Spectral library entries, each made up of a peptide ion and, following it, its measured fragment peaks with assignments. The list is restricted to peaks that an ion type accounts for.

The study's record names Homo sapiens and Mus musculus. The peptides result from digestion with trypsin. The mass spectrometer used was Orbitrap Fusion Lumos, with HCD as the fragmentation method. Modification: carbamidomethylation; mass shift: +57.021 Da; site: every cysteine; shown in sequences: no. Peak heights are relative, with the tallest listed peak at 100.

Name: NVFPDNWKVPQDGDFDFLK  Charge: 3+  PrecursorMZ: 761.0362
- (147.113 9) <y1+>
- (159.092 4) <W immonium>
- (186.124 90) <a2+>
- (214.119 53) <b2+>
- (260.197 5) <y2+>
- (327.131 10) <int PDN>
- (343.177 4) <b3-H2O+>
- (361.188 26) <b3+>
- (407.266 8) <y3+>
- (513.208 13) <int PDNW>
- (591.278 17) <y10++>
- (640.976 14) <y16+++>
- (641.307 33) <int PDNWK>
- (669.361 9) <y5+>
- (690.000 11) <y17+++>
- (690.333 18) <y17+++ M+1>
- (740.373 31) <int PDNWKV>
- (841.409 14) <y7+>
- (912.442 7) <y15++>
- (952.452 4) <y16-NH3++>
- (956.434 12) <y8+>
- (960.960 41) <y16++>
- (961.461 53) <y16++ M+1>
- (1025.987 4) <y17-NH3++>
- (1034.493 23) <y17++>
- (1034.995 36) <y17++ M+1>
- (1163.536 5) <y10-H2O+>
- (1180.578 5) <b10-NH3+>
- (1181.547 100) <y10+>
- (1280.613 21) <y11+>
- (1408.707 8) <y12+>
ID confidence: secure

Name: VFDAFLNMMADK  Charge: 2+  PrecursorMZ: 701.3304
- (147.113 7) <y1+>
- (191.118 5) <int AF-CO>
- (219.113 3) <int AF>
- (219.149 66) <a2+>
- (235.108 2) <int FD-CO>
- (247.144 21) <b2+>
- (262.140 6) <y2+>
- (263.103 9) <int FD>
- (333.177 12) <y3+>
- (334.140 15) <int FDA>
- (362.172 33) <b3+>
- (375.203 2) <int FLN>
- (377.132 2) <int NMM>
- (405.214 3) <a4+>
- (433.209 10) <b4+>
- (447.225 3) <int DAFL>
- (464.218 14) <y4+>
- (481.209 4) <int FDAF>
- (552.283 3) <a5+>
- (580.278 2) <b5+>
- (595.258 10) <y5+>
- (709.302 32) <y6+>
- (822.386 43) <y7+>
- (969.454 51) <y8+>
- (1040.491 34) <y9+>
- (1137.508 2) <y10-H2O+>
- (1138.496 4) <y10-NH3+>
- (1155.518 100) <y10+>
- (1302.585 17) <y11+>
ID confidence: secure

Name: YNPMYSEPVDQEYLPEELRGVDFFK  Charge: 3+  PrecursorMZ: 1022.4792
- (147.113 8) <y1+>
- (201.106 25) <int PM-CO>
- (229.101 29) <int PM>
- (244.093 4) <int DQ>
- (250.119 5) <a2+>
- (261.087 7) <b2-NH3+>
- (278.114 38) <b2+>
- (294.182 6) <y2+>
- (312.156 11) <int PVD>
- (343.143 5) <int NPM>
- (358.141 5) <b3-NH3+>
- (373.136 5) <int DQE>
- (375.167 8) <b3+>
- (392.164 24) <int PMY>
- (440.214 7) <int PVDQ>
- (441.250 20) <y3+>
- (479.196 8) <int PMYS>
- (489.181 9) <b4-NH3+>
- (506.208 9) <b4+>
- (536.199 4) <int DQEY>
- (556.277 7) <y4+>
- (569.257 12) <int PVDQE>
- (608.238 17) <int PMYSE>
- (652.244 6) <b5-NH3+>
- (668.849 14) <y11++>
- (712.368 4) <y6+>
- (725.391 5) <y12++>
- (732.320 14) <int PVDQEY>
- (868.464 4) <y7+>
- (871.438 4) <y14++>
- (885.348 4) <b7+>
- (926.963 5) <y15-NH3++>
- (930.111 9) <y23+++>
- (930.446 17) <y23+++ M+1>
- (935.471 13) <y15++>
- (981.552 10) <y8+>
- (992.986 16) <y16++>
- (1042.523 4) <y17++>
- (1082.048 5) <y18-H2O++>
- (1082.546 7) <y18-H2O++ M+1>
- (1091.047 80) <y18++>
- (1110.594 5) <y9+>
- (1146.562 8) <y19-H2O++>
- (1155.568 10) <y19++>
- (1190.578 6) <y20-NH3++>
- (1199.084 31) <y20++>
- (1239.633 4) <y10+>
- (1271.617 4) <y21-H2O++>
- (1280.615 30) <y21++>
- (1318.682 6) <y11-H2O+>
- (1319.671 7) <y11-NH3+>
- (1336.689 100) <y11+>
- (1346.134 7) <y22++>
- (1394.662 17) <y23++>
- (1449.774 20) <y12+>
- (1612.833 17) <y13+>
- (1741.866 12) <y14+>
- (1869.929 7) <y15+>
- (1984.959 5) <y16+>
ID confidence: secure